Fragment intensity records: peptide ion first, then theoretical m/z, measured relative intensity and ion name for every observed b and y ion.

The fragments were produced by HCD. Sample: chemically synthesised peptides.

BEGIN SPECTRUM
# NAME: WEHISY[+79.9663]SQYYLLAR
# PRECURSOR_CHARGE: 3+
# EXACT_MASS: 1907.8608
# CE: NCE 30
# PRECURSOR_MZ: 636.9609
Mass;Abund;label
175.119;18;y1
246.156;14;y2
318.197;2;y5(2+)
359.240;46;y3
448.671;7;b6(2+)
453.188;16;b3
472.324;79;y4
492.187;10;b7(2+)
556.216;3;b8(2+)
566.272;13;b4
635.388;100;y5
637.748;6;b9(2+)
653.304;9;b5
798.451;59;y6
896.334;12;b6
983.366;6;b7
1111.424;28;b8
1274.488;12;b9
END SPECTRUM

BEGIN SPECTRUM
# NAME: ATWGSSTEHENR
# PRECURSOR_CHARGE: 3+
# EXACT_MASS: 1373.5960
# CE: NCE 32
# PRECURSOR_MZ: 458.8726
Mass;Abund;label
173.092;21;b2
175.119;7;y1
278.135;16;y4(2+)
289.162;23;y2
342.657;4;y5(2+)
393.180;13;y6(2+)
418.204;20;y3
436.696;19;y7(2+)
480.212;25;y8(2+)
508.723;100;y9(2+)
555.263;41;y4
601.763;20;y10(2+)
652.287;1;y11(2+)
684.306;20;y5
785.354;17;y6
872.386;15;y7
959.418;11;y8
1016.439;26;y9
END SPECTRUM

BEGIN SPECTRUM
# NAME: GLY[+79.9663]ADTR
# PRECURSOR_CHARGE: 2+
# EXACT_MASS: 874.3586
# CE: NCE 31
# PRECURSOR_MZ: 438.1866
Mass;Abund;label
171.113;17;b2
175.119;18;y1
276.167;100;y2
391.194;12;y3
409.676;13;y6(2+)
414.142;15;b3
462.231;30;y4
705.260;92;y5
END SPECTRUM

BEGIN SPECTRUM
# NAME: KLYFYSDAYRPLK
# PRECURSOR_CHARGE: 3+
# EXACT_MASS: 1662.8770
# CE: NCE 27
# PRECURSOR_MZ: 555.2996
Mass;Abund;label
147.113;14;y1
242.186;9;b2
338.711;3;y5(2+)
357.250;8;y3
374.229;26;y6(2+)
405.250;6;b3
431.743;6;y7(2+)
475.259;9;y8(2+)
513.351;6;y4
552.318;15;b4
556.790;19;y9(2+)
630.325;30;y10(2+)
654.325;8;b10(2+)
676.414;15;y5
702.851;5;b11(2+)
711.856;100;y11(2+)
715.381;7;b5
747.451;12;y6
759.393;25;b12(2+)
768.398;66;y12(2+)
802.413;2;b6
862.478;10;y7
917.440;11;b7
949.510;14;y8
988.477;2;b8
1112.573;10;y9
1259.642;4;y10
END SPECTRUM

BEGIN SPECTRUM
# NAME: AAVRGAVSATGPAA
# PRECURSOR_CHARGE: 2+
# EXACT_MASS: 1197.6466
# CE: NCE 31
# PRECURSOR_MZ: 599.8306
Mass;Abund;label
161.092;3;y2
258.145;72;y3
315.166;32;y4
398.251;1;b4
416.214;13;y5
442.751;2;b10(2+)
455.272;2;b5
471.262;4;b11(2+)
487.251;3;y6
519.788;13;b12(2+)
526.310;4;b6
555.307;2;b13(2+)
574.283;2;y7
625.378;22;b7
712.410;10;b8
783.447;31;b9
884.495;40;b10
941.516;100;b11
END SPECTRUM

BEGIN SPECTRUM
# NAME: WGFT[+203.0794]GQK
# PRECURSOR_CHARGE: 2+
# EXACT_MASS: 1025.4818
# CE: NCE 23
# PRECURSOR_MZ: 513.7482
Mass;Abund;label
147.113;12;y1
244.108;39;b2
275.171;13;y2
332.193;42;y3
636.320;9;y4
783.388;55;y5
840.410;100;y6
END SPECTRUM

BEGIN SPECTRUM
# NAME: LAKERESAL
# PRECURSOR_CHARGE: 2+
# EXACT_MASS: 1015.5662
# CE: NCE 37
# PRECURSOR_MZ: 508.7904
Mass;Abund;label
132.102;23;y1
185.128;14;b2
203.139;6;y2
364.208;2;b6(2+)
407.725;5;b7(2+)
416.730;30;y7(2+)
442.266;2;b4
443.243;3;b8(2+)
452.248;24;y8(2+)
575.315;20;y5
704.357;77;y6
727.410;4;b6
814.442;12;b7
832.452;100;y7
885.479;14;b8
903.489;88;y8
END SPECTRUM

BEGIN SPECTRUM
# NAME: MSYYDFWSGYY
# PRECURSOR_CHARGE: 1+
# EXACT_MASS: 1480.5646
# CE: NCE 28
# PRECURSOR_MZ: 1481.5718
Mass;Abund;label
182.081;7;y1
219.080;9;b2
345.145;16;y2
382.143;35;b3
402.166;13;y3
489.198;25;y4
545.206;18;b4
660.233;88;b5
675.277;68;y5
807.302;63;b6
822.346;10;y6
993.381;100;b7
1080.413;85;b8
1137.435;48;b9
1300.498;39;b10
END SPECTRUM

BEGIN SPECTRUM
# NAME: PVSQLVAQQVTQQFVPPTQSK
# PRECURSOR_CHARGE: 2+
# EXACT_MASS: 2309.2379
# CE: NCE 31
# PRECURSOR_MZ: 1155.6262
Mass;Abund;label
197.128;3;b2
284.160;3;b3
362.203;2;y3
412.219;8;b4
463.251;2;y4
525.303;10;b5
560.304;7;y5
624.372;7;b6
657.357;100;y6
695.409;3;b7
756.425;4;y7
823.467;3;b8
903.493;2;y8
951.526;3;b9
1031.552;2;y9
1050.594;3;b10
1260.658;3;y11
1359.727;2;y12
1407.759;1;b13
1686.881;2;y15
END SPECTRUM

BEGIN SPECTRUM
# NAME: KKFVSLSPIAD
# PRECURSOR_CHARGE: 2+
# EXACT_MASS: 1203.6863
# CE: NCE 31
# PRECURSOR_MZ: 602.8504
Mass;Abund;label
134.045;24;y1
205.082;100;y2
257.197;11;b2
395.745;6;b7(2+)
415.219;69;y4
444.271;77;b8(2+)
500.813;57;b9(2+)
502.251;24;y5
503.334;26;b4
536.332;44;b10(2+)
590.366;8;b5
702.367;7;y7
703.450;32;b6
790.482;73;b7
887.535;11;b8
1000.619;75;b9
1071.656;5;b10
END SPECTRUM

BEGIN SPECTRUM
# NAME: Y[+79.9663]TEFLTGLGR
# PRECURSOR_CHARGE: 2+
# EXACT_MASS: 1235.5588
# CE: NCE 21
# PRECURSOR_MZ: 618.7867
Mass;Abund;label
175.119;3;y1
232.140;41;y2
345.085;49;b2
345.224;7;y3
402.246;55;y4
446.748;4;y8(2+)
474.127;25;b3
497.272;5;y9(2+)
503.294;100;y5
616.378;76;y6
621.196;37;b4
734.280;32;b5
763.446;67;y7
835.327;14;b6
892.489;42;y8
993.536;3;y9
1005.433;14;b8
1062.454;2;b9
END SPECTRUM

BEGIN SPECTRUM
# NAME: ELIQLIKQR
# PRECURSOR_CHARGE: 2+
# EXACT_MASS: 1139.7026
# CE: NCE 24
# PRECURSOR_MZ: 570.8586
Mass;Abund;label
175.119;17;y1
243.134;56;b2
303.178;29;y2
356.218;20;b3
393.253;35;y6(2+)
431.272;41;y3
449.795;100;y7(2+)
484.277;20;b4
506.337;27;y8(2+)
544.357;55;y4
597.361;28;b5
657.441;58;y5
710.445;16;b6
785.499;75;y6
838.540;1;b7
898.583;27;y7
966.598;8;b8
END SPECTRUM